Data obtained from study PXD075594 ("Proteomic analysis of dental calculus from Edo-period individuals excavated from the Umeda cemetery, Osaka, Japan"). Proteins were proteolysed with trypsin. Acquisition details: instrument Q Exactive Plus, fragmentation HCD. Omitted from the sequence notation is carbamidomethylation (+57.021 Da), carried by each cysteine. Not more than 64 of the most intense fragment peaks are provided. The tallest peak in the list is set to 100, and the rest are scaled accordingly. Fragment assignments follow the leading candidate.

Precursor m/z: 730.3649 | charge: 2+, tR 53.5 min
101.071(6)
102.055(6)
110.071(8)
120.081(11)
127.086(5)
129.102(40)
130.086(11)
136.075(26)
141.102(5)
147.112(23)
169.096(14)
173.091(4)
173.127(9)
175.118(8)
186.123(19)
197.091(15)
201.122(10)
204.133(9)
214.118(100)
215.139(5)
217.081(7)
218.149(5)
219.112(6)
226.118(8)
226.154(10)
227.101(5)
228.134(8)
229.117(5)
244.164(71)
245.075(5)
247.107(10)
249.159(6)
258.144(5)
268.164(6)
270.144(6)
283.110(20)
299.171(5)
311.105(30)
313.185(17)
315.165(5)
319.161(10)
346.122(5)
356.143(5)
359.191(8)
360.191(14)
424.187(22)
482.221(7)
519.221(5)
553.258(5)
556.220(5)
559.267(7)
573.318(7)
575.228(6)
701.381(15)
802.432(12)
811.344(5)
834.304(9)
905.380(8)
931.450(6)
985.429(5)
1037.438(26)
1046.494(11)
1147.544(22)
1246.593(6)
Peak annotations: 147.112 [y1]; 244.164 [y2]; 359.191 [y3]; 573.318 [y5]; 701.381 [y7]; 802.432 [y8]; 1046.494 [y10]; 1147.544 [y11]; 214.118 [b2]; 313.185 [b3]; 129.102 [y1-H2O]; 130.086 [y1-NH3]; 226.154 [y2-H2O]; 197.091 [b2-NH3]; 186.123 [a2]; 173.091 [AT internal]; 173.127 [VT-CO internal]; 201.122 [VT internal]; 215.139 [TI internal]; 217.081 [TD internal]; 229.117 [ID internal]; 245.075 [DE internal]; 315.165 [NVT internal]; 346.122 [TDE internal]; 102.055 [imm(E)]
Best match: VNVTDETGATIDPK (0.99)
Modified residues: none
Molecular formula: C61H102N16O25
Matched intensity: 55%
Bonds covered: 9 of 13
Neutral mass: 1458.715 Da
Stretches of unproven order: V1-N2, D5-E6, G8-A9, T10-I11